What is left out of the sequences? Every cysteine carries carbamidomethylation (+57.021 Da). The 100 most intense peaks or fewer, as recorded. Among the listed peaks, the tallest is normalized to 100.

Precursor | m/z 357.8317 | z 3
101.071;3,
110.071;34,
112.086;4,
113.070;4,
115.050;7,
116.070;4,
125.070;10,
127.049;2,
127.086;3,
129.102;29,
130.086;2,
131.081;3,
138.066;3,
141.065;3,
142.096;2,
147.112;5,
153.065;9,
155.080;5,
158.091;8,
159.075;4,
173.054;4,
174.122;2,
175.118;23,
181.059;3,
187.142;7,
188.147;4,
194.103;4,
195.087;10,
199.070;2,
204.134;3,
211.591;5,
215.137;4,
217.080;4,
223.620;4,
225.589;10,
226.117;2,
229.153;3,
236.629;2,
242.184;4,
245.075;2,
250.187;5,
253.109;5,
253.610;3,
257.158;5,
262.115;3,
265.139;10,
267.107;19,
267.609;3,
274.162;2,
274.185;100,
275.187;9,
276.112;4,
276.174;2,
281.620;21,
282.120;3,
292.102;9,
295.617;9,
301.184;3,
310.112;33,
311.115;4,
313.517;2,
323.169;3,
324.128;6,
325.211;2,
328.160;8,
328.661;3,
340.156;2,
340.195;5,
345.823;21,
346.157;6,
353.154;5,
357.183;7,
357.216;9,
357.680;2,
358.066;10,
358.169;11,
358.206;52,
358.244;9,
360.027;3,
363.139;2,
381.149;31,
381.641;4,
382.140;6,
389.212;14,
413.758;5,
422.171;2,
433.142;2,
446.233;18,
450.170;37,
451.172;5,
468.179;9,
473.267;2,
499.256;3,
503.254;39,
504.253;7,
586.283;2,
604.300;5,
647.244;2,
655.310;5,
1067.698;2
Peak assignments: 110.071 = imm. H; 112.086 = imm. R-NH3; 115.050 = internal GG; 131.081 = internal AS-CO; 141.065 = internal AS-H2O; 158.091 = y1-NH3; 159.075 = internal AS; 173.054 = internal GD; 175.118 = y1; 195.087 = b2; 223.620 = y4 2+; 225.589 = b5-H2O 2+; 257.158 = y2-NH3; 274.185 = y2; 275.187 = y2 iso1; 276.112 = b6-H2O 2+; 292.102 = b3-H2O; 310.112 = b3; 311.115 = b3 iso1; 353.154 = a4; 363.139 = b4-H2O; 381.149 = b4; 389.212 = y3; 446.233 = y4; 450.170 = b5-H2O; 451.172 = b5-H2O iso1; 468.179 = b5; 503.254 = y5; 504.253 = y5 iso1; 604.300 = y6
Top candidate: HGDASTGGDVR
Chance of being right: 0.99
Mods: none | Chemical formula: C41H66N16O18 | Theoretical neutral mass: 1070.4741 Da | Error: -0.8 ppm | From protein: Uncharacterized protein (AXG93_773s1860, A0A176WCI0) | Location: 305-315 | Species: Marchantia polymorpha

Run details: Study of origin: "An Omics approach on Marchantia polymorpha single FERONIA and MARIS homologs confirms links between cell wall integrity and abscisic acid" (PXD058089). The analysed material came from Marchantia polymorpha. Recorded for this sample: run type: fraction series; material: thallus with rhizoids; pooled conditions: Tak-1, Tak-2, Mpfer-1, Mpmri-1; extract: strong cation exchange fractionation; fraction: SCX fraction 7. Digest: trypsin. MS/MS on Q Exactive Plus, fragmentation by HCD.